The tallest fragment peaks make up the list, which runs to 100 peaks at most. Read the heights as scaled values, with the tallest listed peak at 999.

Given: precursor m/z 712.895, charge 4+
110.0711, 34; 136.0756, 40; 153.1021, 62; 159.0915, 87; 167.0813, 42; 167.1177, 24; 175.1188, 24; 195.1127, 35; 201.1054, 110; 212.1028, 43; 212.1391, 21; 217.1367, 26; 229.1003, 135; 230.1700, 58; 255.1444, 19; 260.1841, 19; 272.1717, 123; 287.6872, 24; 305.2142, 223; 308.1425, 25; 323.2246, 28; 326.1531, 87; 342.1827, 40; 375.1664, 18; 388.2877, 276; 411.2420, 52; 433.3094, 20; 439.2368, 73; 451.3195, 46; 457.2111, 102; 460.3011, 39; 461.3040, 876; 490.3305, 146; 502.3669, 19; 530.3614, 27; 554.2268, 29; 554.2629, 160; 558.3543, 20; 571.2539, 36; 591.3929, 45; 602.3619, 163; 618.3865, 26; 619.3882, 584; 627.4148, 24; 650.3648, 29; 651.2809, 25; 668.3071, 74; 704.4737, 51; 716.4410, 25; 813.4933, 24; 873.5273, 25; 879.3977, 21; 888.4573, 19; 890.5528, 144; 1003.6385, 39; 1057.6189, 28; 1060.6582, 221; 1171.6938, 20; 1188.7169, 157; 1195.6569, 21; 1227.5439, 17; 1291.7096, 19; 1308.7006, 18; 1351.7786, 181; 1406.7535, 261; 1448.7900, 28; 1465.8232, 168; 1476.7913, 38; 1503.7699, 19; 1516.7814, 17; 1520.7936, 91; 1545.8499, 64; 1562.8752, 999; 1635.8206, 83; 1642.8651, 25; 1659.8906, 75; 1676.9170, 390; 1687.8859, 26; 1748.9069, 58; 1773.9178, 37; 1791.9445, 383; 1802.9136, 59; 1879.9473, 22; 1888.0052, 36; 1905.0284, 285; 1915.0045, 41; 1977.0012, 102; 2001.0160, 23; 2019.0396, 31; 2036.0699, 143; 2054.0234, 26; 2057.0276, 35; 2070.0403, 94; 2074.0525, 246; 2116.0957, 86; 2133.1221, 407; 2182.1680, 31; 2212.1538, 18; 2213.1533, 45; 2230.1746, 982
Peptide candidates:
- WK[+304.2071]PPMIDNPNYQGIWK[+304.2071]PR (confidence 0.99)
Theoretical neutral mass: 2847.5504 Da
Explained intensity: 69%
Cleavages seen: 16 of 17
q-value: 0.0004
From protein: Calnexin (Canx, P35565)
Residues: 384-401
Taxon: Rattus norvegicus
Neutral mass: 2847.551 Da
Order taken from the database: W1-K2
Ion assignments: Y immonium at 136.08; W immonium at 159.09; int. PP-CO at 167.12; y1 at 175.12; int. PP at 195.11; int. PM-CO at 201.11; int. NP at 212.10; int. PM at 229.10; y2-NH3 at 255.14; y2 at 272.17; whole tag at 305.21; int. PPM at 326.15; int. PMI at 342.18; int. PNY at 375.17; int. PPMI at 439.24; int. PMID at 457.21; int. K[+304.2071]P-CO at 502.37; int. K[+304.2071]P at 530.36; int. PPMID at 554.26; int. PMIDN at 571.25; a2 at 591.39; b2-NH3 at 602.36; b2 at 619.39; int. K[+304.2071]PP at 627.41; int. PPMIDN at 668.31; y3 at 704.47; b3 at 716.44; b4 at 813.49; y4-NH3 at 873.53; y4 at 890.55; y5 at 1003.64; b6 at 1057.62; y6 at 1060.66; y7-NH3 at 1171.69; y7 at 1188.72; y8 at 1351.78; y9-NH3 at 1448.79; y9 at 1465.82; y10-NH3 at 1545.85; y10 at 1562.88; y11-NH3 at 1659.89; y11 at 1676.92; y12 at 1791.94; y13-NH3 at 1888.01; y13 at 1905.03; y14-NH3 at 2019.04; y14 at 2036.07; y15-NH3 at 2116.10; y15 at 2133.12; y16-H2O at 2212.15; y16-NH3 at 2213.15; y16 at 2230.17

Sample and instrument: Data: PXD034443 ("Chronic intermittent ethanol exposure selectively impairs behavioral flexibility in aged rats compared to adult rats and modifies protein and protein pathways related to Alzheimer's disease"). This one is from Rattus norvegicus. Sample conditions: material: hippocampus; time: young adult (8 weeks old at start); tmt mix: ethanol gavage and water gavage rats; fraction: 17. Enzyme: trypsin. Measurements were performed with Q Exactive HF as the instrument.